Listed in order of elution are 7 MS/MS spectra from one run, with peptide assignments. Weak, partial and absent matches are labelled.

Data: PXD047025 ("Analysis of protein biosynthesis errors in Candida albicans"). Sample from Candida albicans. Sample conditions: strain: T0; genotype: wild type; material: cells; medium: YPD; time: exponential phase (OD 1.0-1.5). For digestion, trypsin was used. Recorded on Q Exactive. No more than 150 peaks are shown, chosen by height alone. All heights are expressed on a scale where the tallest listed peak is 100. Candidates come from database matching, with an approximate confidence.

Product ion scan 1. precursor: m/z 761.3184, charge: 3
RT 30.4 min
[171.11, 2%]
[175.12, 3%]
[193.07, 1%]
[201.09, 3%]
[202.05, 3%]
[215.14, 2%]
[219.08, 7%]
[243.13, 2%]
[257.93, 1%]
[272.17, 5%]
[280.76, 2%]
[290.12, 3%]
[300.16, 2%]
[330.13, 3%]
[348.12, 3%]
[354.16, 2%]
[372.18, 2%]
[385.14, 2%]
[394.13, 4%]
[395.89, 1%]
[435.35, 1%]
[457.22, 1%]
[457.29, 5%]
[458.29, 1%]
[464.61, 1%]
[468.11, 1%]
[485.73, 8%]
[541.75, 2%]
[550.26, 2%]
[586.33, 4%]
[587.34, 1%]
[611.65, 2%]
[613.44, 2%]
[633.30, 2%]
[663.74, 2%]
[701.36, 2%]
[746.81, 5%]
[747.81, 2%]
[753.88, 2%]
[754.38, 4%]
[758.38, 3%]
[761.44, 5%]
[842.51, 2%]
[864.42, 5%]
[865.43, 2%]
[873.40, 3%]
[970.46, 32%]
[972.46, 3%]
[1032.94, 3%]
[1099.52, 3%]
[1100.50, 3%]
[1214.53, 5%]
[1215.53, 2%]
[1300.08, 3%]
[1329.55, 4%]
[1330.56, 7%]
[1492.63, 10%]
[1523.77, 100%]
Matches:
- AM(ox)AEELEYDDEPDD(cam)EGKPR (prob. 0.40)
- AM(ox)AEELEYDDEPD(cam)DEGKPR (prob. 0.30)
Annotation (best match):
  175.12 y1
  272.17 y2
  457.29 y4
  586.33 y5
  758.38 y6
  873.40 y7
  970.46 y8
  485.73 y8^2
  1099.52 y9
  550.26 y9^2
  1214.53 y10
  1329.55 y11
  1492.63 y12
  746.81 y12^2
  219.08 b2
  290.12 b3
  541.75 y9-NH3^2
  330.13 int(AEE)
  348.12 int(M(ox)AE)
  354.16 int(EEL-H2O)
  372.18 int(EEL)
  385.14 int(PDD(cam))
  394.13 int(YDD)
  458.29 y4+i
  587.34 y5+i

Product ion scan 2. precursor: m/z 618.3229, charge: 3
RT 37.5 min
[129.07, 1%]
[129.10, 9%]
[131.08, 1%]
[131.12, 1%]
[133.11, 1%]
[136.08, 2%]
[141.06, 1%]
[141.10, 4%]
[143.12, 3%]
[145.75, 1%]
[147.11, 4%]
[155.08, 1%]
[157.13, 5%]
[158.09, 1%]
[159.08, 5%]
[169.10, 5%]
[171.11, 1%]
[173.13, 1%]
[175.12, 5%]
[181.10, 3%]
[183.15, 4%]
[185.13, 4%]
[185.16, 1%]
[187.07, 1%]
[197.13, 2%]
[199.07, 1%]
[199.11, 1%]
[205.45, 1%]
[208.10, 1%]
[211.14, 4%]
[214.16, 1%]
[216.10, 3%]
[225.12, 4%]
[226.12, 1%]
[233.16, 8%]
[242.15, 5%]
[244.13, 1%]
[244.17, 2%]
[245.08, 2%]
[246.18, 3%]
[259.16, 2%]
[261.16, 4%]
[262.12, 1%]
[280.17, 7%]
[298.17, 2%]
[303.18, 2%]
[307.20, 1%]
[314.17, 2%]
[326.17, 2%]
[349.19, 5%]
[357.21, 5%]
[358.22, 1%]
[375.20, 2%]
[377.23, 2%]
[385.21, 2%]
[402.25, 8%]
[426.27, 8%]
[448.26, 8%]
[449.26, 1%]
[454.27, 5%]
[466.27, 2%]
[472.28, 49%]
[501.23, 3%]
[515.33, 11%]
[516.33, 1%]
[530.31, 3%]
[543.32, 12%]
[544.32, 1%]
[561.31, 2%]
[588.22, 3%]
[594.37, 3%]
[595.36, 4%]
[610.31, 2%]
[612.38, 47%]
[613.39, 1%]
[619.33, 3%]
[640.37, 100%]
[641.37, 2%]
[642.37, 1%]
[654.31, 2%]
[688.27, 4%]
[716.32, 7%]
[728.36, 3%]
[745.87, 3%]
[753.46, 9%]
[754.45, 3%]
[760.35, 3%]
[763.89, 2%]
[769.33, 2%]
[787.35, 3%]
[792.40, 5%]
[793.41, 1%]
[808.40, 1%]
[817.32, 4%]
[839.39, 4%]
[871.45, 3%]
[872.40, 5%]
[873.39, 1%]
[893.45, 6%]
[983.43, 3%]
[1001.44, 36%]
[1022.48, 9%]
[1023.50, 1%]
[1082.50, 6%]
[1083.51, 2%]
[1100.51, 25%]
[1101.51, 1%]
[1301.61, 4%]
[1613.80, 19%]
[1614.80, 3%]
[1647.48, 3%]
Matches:
- IAEAKDEDEVIPAPT(fo)VK (prob. 0.90)
Elemental formula: C81H133N19O30; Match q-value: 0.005
Annotation:
  147.11 y1
  246.18 y2
  472.28 y4
  543.32 y5
  640.37 y6
  753.46 y7
  377.23 y7^2
  185.13 b2
  314.17 b3
  385.21 b4
  872.40 b8
  1001.44 b9
  501.23 b9^2
  1100.51 b10
  129.10 y1-H2O
  357.21 y3-H2O
  454.27 y4-H2O
  983.43 b9-H2O
  1082.50 b10-H2O
  157.13 a2
  141.10 int(PA-CO)
  169.10 int(PA)
  183.15 int(IP-CO)
  211.14 int(IP)
  244.13 int(KD)
  245.08 int(DE)
  326.17 int(PT(fo)V)
  358.22 y3-H2O+i
  544.32 y5+i
  641.37 y6+i
  642.37 y6+2i
  873.39 b8+i
  1083.51 b10-H2O+i
  1101.51 b10+i

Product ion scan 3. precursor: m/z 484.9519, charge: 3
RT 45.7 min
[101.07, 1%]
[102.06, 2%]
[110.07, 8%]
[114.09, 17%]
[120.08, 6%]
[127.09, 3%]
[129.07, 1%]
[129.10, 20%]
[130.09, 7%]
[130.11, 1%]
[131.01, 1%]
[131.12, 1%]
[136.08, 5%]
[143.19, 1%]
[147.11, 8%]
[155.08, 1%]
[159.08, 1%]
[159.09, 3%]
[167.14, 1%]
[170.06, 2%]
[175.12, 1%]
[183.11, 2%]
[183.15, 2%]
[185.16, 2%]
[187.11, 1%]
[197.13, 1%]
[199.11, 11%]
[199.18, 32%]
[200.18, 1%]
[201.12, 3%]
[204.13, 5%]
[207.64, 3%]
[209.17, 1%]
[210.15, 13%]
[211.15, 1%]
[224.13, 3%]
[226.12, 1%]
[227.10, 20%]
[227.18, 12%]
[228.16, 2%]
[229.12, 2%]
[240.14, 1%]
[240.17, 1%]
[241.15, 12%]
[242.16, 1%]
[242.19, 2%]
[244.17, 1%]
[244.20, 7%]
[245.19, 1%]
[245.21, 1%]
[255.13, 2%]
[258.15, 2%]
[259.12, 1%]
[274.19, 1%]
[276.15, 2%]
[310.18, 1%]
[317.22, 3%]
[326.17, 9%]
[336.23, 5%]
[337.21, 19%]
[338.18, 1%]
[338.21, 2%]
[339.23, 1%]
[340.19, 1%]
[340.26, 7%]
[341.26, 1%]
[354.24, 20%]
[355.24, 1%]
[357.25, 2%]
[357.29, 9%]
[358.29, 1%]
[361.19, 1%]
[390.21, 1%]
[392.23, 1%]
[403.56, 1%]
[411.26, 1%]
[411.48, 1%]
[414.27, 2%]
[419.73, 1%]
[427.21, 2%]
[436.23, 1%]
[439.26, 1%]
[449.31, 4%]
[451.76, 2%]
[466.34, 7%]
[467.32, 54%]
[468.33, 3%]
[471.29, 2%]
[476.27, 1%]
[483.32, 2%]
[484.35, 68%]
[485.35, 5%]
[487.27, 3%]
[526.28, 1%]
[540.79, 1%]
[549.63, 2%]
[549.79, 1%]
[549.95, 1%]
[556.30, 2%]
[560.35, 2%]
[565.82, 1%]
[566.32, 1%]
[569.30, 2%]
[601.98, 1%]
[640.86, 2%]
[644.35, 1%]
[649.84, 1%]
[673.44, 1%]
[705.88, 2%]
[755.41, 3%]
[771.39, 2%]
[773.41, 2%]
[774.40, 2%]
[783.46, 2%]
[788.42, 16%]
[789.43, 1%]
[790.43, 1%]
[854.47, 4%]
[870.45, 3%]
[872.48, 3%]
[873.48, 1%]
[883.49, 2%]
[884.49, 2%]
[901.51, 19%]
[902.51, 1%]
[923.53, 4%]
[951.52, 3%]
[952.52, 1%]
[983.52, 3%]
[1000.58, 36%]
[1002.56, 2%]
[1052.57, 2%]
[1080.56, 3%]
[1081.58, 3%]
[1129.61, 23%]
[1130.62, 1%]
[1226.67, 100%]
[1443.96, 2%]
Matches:
- LIPEVIGRE(cam)IEK (prob. 0.70)
Annotation:
  147.11 y1
  276.15 y2
  788.42 y6
  901.51 y7
  1000.58 y8
  1129.61 y9
  1226.67 y10
  227.18 b2
  129.10 y1-H2O
  130.09 y1-NH3
  258.15 y2-H2O
  771.39 y6-NH3
  883.49 y7-H2O
  884.49 y7-NH3
  209.17 b2-H2O
  199.18 a2
  199.11 int(PE-CO)
  201.12 int(EV-CO)
  227.10 int(PE)
  229.12 int(EV)
  326.17 int(PEV)
  439.26 int(IPEV)
  102.06 imm. E
  130.11 y1-H2O+i
  200.18 a2+i
  789.43 y6+i
  790.43 y6+2i
  902.51 y7+i
  1130.62 y9+i

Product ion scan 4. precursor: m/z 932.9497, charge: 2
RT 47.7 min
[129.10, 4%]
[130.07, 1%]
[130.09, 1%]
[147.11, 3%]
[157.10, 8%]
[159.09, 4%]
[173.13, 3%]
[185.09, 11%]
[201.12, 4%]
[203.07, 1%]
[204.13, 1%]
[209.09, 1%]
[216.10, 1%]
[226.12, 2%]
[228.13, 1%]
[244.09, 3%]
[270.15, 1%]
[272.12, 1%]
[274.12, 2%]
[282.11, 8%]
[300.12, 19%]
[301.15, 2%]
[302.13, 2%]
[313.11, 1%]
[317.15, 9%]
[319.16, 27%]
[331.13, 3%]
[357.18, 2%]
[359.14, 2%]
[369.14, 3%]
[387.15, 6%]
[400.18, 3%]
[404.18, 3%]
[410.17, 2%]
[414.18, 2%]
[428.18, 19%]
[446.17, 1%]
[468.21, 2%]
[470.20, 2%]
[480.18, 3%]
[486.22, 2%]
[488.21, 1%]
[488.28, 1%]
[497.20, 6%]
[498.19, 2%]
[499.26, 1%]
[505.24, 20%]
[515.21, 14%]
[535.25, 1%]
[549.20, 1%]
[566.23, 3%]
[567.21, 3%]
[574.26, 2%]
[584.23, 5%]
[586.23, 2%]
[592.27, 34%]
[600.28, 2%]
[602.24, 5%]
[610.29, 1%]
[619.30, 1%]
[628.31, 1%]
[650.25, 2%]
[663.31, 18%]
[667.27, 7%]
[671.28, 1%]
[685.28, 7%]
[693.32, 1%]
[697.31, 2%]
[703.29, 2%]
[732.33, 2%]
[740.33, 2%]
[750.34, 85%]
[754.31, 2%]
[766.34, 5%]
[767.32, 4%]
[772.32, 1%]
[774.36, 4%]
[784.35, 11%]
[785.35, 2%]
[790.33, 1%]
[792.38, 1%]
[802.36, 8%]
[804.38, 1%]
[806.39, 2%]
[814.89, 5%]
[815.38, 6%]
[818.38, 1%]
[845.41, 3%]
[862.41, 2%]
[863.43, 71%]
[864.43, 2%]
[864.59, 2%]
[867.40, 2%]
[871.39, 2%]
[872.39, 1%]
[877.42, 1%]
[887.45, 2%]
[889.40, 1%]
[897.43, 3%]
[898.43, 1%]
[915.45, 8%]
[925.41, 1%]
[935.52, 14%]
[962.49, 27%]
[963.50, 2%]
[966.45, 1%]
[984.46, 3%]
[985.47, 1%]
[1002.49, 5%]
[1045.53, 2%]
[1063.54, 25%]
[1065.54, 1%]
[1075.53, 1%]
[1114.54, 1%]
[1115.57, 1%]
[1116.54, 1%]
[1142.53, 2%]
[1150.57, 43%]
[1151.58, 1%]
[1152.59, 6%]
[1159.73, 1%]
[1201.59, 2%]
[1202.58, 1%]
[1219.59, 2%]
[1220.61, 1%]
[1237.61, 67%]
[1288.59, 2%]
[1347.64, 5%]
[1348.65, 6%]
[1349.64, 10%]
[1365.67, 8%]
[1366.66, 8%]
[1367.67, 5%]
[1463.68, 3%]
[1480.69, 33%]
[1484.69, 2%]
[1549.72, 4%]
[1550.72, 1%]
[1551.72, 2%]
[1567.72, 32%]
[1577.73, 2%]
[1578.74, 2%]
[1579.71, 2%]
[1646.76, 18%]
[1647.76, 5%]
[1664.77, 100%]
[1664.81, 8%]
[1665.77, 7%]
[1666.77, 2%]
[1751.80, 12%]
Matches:
- ISPSDQSSTVISASWD(cam)K (prob. 0.90)
Elemental formula: C79H125N21O31; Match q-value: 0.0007
Annotation:
  147.11 y1
  319.16 y2
  505.24 y3
  592.27 y4
  663.31 y5
  750.34 y6
  863.43 y7
  962.49 y8
  1063.54 y9
  1150.57 y10
  1237.61 y11
  1365.67 y12
  1480.69 y13
  1567.72 y14
  1664.77 y15
  1751.80 y16
  201.12 b2
  802.36 b8
  1115.57 b11
  129.10 y1-H2O
  130.09 y1-NH3
  301.15 y2-H2O
  302.13 y2-NH3
  488.21 y3-NH3
  574.26 y4-H2O
  732.33 y6-H2O
  845.41 y7-H2O
  1045.53 y9-H2O
  1219.59 y11-H2O
  1347.64 y12-H2O
  1348.65 y12-NH3
  1549.72 y14-H2O
  1646.76 y15-H2O
  867.40 y16-H2O^2
  610.29 b6-H2O
  697.31 b7-H2O
  784.35 b8-H2O
  984.46 b10-H2O
  173.13 a2
  774.36 a8
  157.10 int(SP-CO)
  185.09 int(SP)
  203.07 int(SD)
  216.10 int(QS)
  244.09 int(DQ)
  272.12 int(SPS)
  274.12 int(SW)
  282.11 int(PSD-H2O)
  300.12 int(PSD)
  313.11 int(SDQ-H2O)
  331.13 int(SDQ)
  359.14 int(WD(cam))
  387.15 int(SPSD)
  404.18 int(QSST)
  428.18 int(PSDQ)
  446.17 int(SWD(cam))
  515.21 int(PSDQS)
  602.24 int(PSDQSS)
  159.09 imm. W
  785.35 b8-H2O+i
  864.43 y7+i
  963.50 y8+i
  985.47 b10-H2O+i
  1151.58 y10+i
  1366.66 y12+i
  1367.67 y12+2i
  1550.72 y14-H2O+i
  1551.72 y14-H2O+2i
  1647.76 y15-H2O+i
  1665.77 y15+i
  1666.77 y15+2i

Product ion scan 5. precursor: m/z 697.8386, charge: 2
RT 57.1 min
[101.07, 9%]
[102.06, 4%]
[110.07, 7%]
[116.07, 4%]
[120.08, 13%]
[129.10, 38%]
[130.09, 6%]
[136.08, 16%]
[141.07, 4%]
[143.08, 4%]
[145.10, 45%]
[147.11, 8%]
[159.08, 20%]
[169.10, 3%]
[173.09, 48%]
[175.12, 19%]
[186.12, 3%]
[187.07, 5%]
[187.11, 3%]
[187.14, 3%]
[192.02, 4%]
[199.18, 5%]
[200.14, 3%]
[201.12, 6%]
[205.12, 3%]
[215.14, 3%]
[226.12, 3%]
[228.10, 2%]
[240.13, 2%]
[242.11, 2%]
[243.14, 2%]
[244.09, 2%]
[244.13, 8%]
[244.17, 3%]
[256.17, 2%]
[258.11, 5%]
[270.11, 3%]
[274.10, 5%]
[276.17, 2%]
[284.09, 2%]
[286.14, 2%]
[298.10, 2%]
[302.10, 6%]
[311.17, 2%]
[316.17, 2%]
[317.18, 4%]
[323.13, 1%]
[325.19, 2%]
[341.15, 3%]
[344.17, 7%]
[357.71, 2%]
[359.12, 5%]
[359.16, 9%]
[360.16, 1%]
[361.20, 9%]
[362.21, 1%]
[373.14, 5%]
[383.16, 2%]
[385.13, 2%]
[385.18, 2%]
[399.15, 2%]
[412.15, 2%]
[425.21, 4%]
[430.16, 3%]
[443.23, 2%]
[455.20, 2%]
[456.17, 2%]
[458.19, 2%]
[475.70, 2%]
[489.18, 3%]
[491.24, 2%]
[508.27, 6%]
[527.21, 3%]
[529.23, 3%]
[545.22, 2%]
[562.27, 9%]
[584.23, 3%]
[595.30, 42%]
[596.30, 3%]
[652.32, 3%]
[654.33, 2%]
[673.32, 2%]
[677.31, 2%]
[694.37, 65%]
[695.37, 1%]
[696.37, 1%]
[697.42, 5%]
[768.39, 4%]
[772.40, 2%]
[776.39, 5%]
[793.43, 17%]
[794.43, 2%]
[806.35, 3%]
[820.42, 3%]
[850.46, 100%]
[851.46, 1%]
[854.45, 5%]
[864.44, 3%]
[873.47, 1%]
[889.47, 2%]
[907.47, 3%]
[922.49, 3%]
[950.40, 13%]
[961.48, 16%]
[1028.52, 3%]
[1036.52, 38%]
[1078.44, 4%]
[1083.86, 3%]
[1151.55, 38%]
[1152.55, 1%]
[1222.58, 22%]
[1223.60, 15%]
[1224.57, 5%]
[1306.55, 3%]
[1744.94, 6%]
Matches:
- TAADE(cam)GVVSFWR (prob. 0.75)
Annotation:
  175.12 y1
  361.20 y2
  508.27 y3
  595.30 y4
  694.37 y5
  793.43 y6
  850.46 y7
  1036.52 y8
  1151.55 y9
  1222.58 y10
  173.09 b2
  244.13 b3
  359.16 b4
  545.22 b5
  344.17 y2-NH3
  491.24 y3-NH3
  226.12 b3-H2O
  341.15 b4-H2O
  527.21 b5-H2O
  584.23 b6-H2O
  145.10 a2
  143.08 int(AA)
  159.08 int(AD-CO)
  169.10 int(VS-H2O)
  187.07 int(AD)
  187.11 int(VS)
  244.09 int(E(cam)G)
  256.17 int(GVV)
  258.11 int(AAD)
  274.10 int(DE(cam)-CO)
  302.10 int(DE(cam))
  359.12 int(DE(cam)G)
  373.14 int(ADE(cam))
  430.16 int(ADE(cam)G)
  458.19 int(DE(cam)GV)
  120.08 imm. F
  360.16 b4+i
  596.30 y4+i
  695.37 y5+i
  851.46 y7+i
  1152.55 y9+i

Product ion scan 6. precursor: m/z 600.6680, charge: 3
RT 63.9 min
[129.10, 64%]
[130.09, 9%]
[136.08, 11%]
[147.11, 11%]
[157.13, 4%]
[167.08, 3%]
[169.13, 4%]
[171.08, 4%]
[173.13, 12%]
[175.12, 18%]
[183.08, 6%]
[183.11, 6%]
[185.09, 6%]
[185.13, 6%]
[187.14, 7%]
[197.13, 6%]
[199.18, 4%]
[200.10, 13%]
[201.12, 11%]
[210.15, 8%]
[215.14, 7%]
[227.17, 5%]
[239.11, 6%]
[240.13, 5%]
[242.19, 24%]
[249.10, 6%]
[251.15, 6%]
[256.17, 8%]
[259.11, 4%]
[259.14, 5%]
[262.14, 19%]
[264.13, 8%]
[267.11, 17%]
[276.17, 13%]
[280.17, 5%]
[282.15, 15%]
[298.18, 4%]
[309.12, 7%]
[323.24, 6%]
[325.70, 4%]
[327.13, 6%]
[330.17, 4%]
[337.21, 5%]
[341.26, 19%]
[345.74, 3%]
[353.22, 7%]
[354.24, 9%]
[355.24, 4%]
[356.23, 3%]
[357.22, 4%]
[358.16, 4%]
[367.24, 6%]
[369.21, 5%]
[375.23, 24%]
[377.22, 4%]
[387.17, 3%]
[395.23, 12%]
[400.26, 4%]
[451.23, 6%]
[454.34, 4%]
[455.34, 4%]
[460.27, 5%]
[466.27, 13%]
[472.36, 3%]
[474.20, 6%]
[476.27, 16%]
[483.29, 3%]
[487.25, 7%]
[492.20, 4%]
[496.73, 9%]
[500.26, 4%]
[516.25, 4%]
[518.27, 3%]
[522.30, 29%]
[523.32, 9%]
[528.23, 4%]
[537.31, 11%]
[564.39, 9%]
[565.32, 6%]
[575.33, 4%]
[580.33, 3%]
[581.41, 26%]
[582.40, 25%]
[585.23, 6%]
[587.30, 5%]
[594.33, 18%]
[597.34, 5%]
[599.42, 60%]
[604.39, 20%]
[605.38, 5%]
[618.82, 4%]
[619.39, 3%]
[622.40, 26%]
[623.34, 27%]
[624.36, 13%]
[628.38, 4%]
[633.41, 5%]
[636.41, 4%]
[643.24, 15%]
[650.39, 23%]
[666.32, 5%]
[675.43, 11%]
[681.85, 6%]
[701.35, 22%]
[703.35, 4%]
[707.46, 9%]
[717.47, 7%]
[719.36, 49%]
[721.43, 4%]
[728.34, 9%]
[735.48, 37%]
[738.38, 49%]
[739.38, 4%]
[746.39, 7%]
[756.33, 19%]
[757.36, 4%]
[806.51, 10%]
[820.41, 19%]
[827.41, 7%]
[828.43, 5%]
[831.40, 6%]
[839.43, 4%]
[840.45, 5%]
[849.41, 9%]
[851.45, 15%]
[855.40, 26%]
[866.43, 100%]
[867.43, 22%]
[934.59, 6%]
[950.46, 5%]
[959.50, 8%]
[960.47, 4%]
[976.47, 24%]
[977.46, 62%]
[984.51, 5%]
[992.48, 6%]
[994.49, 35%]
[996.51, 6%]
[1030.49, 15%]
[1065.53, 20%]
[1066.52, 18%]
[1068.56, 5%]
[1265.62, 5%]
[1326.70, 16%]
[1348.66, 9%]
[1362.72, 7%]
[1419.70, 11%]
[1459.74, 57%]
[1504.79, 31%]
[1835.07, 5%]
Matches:
- LKVPPSIAQFS(fo)QTLDK (prob. 0.85)
Elemental formula: C82H134N20O25; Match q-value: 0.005
Annotation:
  147.11 y1
  262.14 y2
  476.27 y4
  719.36 y6
  866.43 y7
  994.49 y8
  1065.53 y9
  1265.62 y11
  1362.72 y12
  681.85 y12^2
  1459.74 y13
  487.25 y13^3
  242.19 b2
  341.26 b3
  622.40 b6
  735.48 b7
  806.51 b8
  934.59 b9
  129.10 y1-H2O
  130.09 y1-NH3
  357.22 y3-H2O
  587.30 y5-NH3
  701.35 y6-H2O
  849.41 y7-NH3
  976.47 y8-H2O
  977.46 y8-NH3
  323.24 b3-H2O
  604.39 b6-H2O
  717.47 b7-H2O
  264.13 int(PPS-H2O)
  280.17 int(PSI-H2O)
  282.15 int(PPS)
  298.18 int(PSI)
  330.17 int(TLD)
  369.21 int(PSIA)
  395.23 int(PPSI)
  466.27 int(PPSIA)
  594.33 int(PPSIAQ)
  867.43 y7+i

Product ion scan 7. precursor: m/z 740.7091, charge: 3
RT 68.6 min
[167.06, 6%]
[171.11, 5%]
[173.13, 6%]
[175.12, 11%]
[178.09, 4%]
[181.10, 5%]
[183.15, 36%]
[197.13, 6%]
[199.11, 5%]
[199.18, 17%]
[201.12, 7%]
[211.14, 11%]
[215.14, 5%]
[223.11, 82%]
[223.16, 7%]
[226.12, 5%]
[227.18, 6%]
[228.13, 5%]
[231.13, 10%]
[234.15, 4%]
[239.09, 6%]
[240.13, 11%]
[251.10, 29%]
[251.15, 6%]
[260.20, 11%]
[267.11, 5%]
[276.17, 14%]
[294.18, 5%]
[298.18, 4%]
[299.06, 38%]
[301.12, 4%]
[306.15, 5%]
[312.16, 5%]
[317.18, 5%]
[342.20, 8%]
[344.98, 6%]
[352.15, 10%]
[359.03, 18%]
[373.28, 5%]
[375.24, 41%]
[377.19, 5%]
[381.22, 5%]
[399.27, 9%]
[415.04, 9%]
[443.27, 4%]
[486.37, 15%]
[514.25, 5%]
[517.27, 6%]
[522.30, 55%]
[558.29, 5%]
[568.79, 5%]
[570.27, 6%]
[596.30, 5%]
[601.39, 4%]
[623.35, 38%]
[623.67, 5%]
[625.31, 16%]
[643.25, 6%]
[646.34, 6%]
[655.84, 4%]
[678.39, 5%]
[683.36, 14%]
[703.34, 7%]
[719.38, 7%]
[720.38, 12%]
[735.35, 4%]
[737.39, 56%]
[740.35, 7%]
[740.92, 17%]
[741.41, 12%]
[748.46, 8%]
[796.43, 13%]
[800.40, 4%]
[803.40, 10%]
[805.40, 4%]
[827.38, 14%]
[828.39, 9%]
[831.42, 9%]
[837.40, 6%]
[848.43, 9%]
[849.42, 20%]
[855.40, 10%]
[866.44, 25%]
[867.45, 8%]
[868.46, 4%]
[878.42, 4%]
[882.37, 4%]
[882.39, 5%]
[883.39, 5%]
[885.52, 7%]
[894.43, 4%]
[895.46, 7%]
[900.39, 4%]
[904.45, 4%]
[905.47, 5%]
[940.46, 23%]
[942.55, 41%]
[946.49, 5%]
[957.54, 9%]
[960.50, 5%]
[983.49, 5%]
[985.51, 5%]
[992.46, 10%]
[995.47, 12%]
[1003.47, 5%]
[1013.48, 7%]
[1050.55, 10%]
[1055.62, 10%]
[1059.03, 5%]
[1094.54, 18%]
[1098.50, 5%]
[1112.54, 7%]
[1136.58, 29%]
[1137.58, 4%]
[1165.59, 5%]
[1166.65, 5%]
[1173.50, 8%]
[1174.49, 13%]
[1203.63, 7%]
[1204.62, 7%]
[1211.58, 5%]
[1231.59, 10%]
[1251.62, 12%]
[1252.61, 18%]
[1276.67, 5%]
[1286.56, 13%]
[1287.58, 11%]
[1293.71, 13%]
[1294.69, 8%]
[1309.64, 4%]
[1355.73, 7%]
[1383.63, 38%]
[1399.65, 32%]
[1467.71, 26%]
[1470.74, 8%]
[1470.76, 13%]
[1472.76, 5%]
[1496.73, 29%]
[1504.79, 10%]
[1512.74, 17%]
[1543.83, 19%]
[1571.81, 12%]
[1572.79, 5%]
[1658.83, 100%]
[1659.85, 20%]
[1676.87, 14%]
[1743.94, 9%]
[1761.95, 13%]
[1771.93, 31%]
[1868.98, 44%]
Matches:
- SYTPISTDD(cam)QLGHFDLLIK (prob. 0.60)
- SYTPISTD(cam)DQLGHFDLLIK (prob. 0.15)
Annotation (best match):
  260.20 y2
  373.28 y3
  486.37 y4
  601.39 y5
  748.46 y6
  885.52 y7
  443.27 y7^2
  942.55 y8
  1055.62 y9
  1355.73 y11
  1470.76 y12
  1571.81 y13
  1658.83 y14
  1771.93 y15
  1868.98 y16
  623.67 y16^3
  985.51 y17^2
  251.10 b2
  352.15 b3
  1166.65 y10-NH3
  223.11 a2
  298.18 int(PIS)
  342.20 int(DLL)
  514.25 int(PISTD)